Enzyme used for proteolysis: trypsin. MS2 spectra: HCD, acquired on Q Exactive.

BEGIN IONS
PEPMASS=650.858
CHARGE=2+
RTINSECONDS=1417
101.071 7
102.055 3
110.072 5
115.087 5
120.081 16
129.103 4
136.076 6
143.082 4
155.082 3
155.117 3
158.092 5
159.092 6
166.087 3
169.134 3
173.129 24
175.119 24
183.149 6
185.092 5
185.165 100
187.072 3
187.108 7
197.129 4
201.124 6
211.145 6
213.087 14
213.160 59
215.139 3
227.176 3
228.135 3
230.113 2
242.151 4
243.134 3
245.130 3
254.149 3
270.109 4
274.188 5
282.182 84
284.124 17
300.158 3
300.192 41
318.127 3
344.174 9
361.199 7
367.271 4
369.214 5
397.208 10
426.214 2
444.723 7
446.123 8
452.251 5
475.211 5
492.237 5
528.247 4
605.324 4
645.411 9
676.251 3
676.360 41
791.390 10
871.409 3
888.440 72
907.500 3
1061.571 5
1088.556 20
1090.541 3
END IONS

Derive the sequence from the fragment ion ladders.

Precursor record: m/z 650.858 | charge 2+ | neutral mass 1299.701 Da.

y ions: C-terminus first, starting mass water plus a proton (19.018):
y1 175.119: +156.101 = R
y2 361.199: +186.080 = W
y3 492.237: +131.038 = M
y4 605.324: +113.087 = L/I
y5 676.360: +71.036 = A
y6 791.390: +115.030 = D
y7 888.440: +97.050 = P
y9 1088.556: +200.116 = a gap consistent with L/I + S, or T + V
Step from the final y ion to the whole peptide (MH+): 212.15 = a gap consistent with L/I + V

b series | from N-terminus | start H+ (1.007):
b2 213.160: +212.153 = a gap consistent with L/I + V
b3 300.192: +87.032 = S

Given the precursor mass, the b ion at 300.192 and the y ion at 888.440 break bonds that are 113.08 apart: L/I

Combined: [212.153]SLPDALMWR. These steps give only the mass of each gap. L = Leu or Ile.

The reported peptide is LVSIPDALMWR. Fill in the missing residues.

- LV: calculated 212.152, observed 212.153
The whole peptide comes to 1299.701 Da, against 1299.701 measured.

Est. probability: 0.99
Fragment annotation:
* 158.092 = y(1)-NH3
* 159.092 = immonium W
* 173.129 = internal-SI-CO
* 175.119 = y(1)
* 183.149 = internal-IP-CO
* 185.092 = internal-PD-CO
* 185.165 = a(2)
* 187.072 = internal-DA
* 187.108 = internal-VS
* 201.124 = internal-SI
* 211.145 = internal-IP
* 213.087 = internal-PD
* 213.160 = b(2)
* 245.130 = internal-LM
* 282.182 = b(3)-H2O
* 284.124 = internal-PDA
* 300.158 = internal-DAL
* 300.192 = b(3)
* 318.127 = internal-MW
* 344.174 = y(2)-NH3
* 361.199 = y(2)
* 397.208 = internal-IPDA
* 444.723 = y(7)²⁺
* 475.211 = y(3)-NH3
* 492.237 = y(3)
* 528.247 = internal-PDALM
* 605.324 = y(4)
* 676.360 = y(5)
* 791.390 = y(6)
* 871.409 = y(7)-NH3
* 888.440 = y(7)
* 1088.556 = y(9)